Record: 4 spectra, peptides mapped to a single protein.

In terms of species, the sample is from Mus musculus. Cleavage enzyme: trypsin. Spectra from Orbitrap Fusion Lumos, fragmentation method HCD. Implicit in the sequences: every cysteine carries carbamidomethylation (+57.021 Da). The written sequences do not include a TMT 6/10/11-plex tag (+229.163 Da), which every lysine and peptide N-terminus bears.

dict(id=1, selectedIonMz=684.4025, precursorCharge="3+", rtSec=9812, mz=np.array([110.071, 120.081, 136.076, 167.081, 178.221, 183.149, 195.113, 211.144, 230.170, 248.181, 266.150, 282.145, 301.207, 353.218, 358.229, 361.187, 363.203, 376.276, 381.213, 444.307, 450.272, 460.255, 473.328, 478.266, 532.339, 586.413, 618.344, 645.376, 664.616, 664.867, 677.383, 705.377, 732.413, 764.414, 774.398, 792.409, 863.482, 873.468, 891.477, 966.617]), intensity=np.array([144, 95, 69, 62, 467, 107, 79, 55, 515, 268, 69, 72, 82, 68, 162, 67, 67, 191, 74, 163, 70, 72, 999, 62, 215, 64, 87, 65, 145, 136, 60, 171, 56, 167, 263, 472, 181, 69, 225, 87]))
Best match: AGPYSSVPPPSVPLPK
Probability: 0.99
Fragment assignments: y2 = 473.328, whole tag = 230.170, b6 = 792.409, b6-H2O = 774.398, b7 = 891.477, y8++ = 532.339, y1 = 376.276, a7 = 863.482, b5 = 705.377, a6 = 764.414, b2 = 358.229, internal PL-CO = 183.149, b4 = 618.344, y7 = 966.617, b1 = 301.207, internal PP = 195.113, internal SVPP = 381.213, internal PPS = 282.145, imm(Y) = 136.076, b7-H2O = 873.468, y3 = 586.413, internal PPPSV = 478.266, a5 = 677.383, internal PL = 211.144

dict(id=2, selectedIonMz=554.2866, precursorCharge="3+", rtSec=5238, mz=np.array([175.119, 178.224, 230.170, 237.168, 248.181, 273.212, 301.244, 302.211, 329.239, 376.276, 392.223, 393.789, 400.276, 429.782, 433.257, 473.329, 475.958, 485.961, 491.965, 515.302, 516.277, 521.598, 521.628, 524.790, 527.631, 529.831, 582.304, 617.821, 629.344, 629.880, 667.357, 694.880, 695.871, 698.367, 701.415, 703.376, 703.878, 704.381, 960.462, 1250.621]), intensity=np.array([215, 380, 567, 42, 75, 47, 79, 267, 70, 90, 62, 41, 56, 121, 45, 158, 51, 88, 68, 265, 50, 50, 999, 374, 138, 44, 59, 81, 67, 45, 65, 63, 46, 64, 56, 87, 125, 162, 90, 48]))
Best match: VADNS(ph)FDAKR
Probability: 0.99
Fragment assignments: p-H3PO4+++ = 521.628, whole tag = 230.170, y7-H3PO4++ = 524.790, y3++ = 302.211, b3 = 515.302, y1 = 175.119, b7-H3PO4 = 960.462, y9-H3PO4++ = 617.821, a1 = 301.244, b1 = 329.239, b4 = 629.344, b5-H3PO4 = 698.367, b9-H3PO4++ = 694.880, y8-H3PO4++ = 582.304, b2 = 400.276, y4-NH3 = 701.415, y5++ = 433.257

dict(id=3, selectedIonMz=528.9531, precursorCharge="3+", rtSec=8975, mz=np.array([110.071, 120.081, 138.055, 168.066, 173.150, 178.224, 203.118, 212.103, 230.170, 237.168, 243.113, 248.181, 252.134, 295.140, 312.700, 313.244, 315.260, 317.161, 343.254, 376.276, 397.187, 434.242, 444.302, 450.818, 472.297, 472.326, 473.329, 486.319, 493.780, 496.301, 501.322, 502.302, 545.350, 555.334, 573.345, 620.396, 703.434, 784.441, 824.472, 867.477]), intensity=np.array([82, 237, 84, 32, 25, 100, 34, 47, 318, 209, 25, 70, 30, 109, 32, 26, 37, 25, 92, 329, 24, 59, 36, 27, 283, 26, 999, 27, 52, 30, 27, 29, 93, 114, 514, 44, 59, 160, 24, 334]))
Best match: LETPNT(ph)FPK
Probability: 0.99
Fragment assignments: y2 = 473.329, b3 = 573.345, b6-H3PO4 = 867.477, y1 = 376.276, whole tag = 230.170, b2 = 472.297, imm(F) = 120.081, y2++ = 237.168, b5 = 784.441, b3-H2O = 555.334, a3 = 545.350, b1 = 343.254, y4-H3PO4 = 703.434, internal PN = 212.103, y3 = 620.396, a1 = 315.260, a2 = 444.302

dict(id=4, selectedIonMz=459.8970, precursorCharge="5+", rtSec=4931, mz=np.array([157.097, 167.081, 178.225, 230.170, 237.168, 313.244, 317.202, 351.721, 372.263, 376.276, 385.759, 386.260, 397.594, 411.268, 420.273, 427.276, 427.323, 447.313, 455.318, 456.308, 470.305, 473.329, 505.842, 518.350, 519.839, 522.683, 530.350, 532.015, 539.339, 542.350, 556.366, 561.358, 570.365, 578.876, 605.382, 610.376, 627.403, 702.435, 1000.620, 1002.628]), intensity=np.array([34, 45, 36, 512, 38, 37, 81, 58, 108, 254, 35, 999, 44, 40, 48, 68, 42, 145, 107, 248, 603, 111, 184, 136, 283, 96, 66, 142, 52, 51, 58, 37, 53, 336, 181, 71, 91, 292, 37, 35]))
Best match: SPKPAVTPKPSAAK
Probability: 0.99
Fragment assignments: b3++ = 386.260, b5++ = 470.305, whole tag = 230.170, y7++ = 578.876, y5 = 702.435, b6++ = 519.839, y1 = 376.276, y4 = 605.382, y2 = 447.313, b9+++ = 532.015, y3 = 518.350, internal PK = 455.318, b1 = 317.202, b8-NH3++ = 610.376, y6++ = 530.350, y5++ = 351.721, internal TPK = 556.366, b7++ = 570.365, internal KPS = 542.350, internal PK-CO = 427.323, b7-H2O++ = 561.358

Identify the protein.
Nucleolar and coiled-body phosphoprotein 1 (Nolc1, E9Q5C9).

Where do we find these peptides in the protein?
AGPYSSVPPPSVPLPK (295-310), SPKPAVTPKPSAAK (394-407), LETPNTFPK (608-616), VADNSFDAKR (642-651).

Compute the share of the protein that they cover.
49 of 702 residues (7%).